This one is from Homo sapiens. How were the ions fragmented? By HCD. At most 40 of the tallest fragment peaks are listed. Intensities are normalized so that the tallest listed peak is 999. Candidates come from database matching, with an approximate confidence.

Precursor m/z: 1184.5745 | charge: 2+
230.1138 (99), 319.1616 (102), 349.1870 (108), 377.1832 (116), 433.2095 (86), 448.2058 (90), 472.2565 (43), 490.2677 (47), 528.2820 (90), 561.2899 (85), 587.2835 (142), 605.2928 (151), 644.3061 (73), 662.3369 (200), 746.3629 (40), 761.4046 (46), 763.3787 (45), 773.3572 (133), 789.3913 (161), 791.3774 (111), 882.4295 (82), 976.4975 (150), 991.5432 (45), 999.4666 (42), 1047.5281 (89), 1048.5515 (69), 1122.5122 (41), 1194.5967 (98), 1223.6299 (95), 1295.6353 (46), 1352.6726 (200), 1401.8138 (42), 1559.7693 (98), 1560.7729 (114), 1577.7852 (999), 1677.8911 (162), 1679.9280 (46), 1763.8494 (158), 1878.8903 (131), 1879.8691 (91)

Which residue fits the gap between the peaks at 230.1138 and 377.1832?
Subtraction gives 147.0694, which matches the residue mass of phenylalanine (F) (147.0684).

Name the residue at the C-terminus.
That is lysine (K).

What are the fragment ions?
319.1616 y_3, 448.2058 y_4, 561.2899 y_5, 662.3369 y_6, 761.4046 y_7, 976.4975 y_9, 1047.5281 y_10, 1194.5967 y_11, 1295.6353 y_12, 1352.6726 y_13, 1577.7852 y_15, 789.3913 y_15 2+, 1763.8494 y_16, 882.4295 y_16 2+, 1878.8903 y_17, 230.1138 b_3, 377.1832 b_4, 490.2677 b_5, 605.2928 b_6, 791.3774 b_7, 1559.7693 y_15-H2O, 1560.7729 y_15-NH3, 472.2565 b_5-H2O, 587.2835 b_6-H2O, 773.3572 b_7-H2O, 999.4666 b_9-NH3, 349.1870 a_4, 763.3787 a_7, 433.2095 int GFLD

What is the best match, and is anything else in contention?
1. TAGFLDWPQGTFASQVTLEGDK (confidence 99%)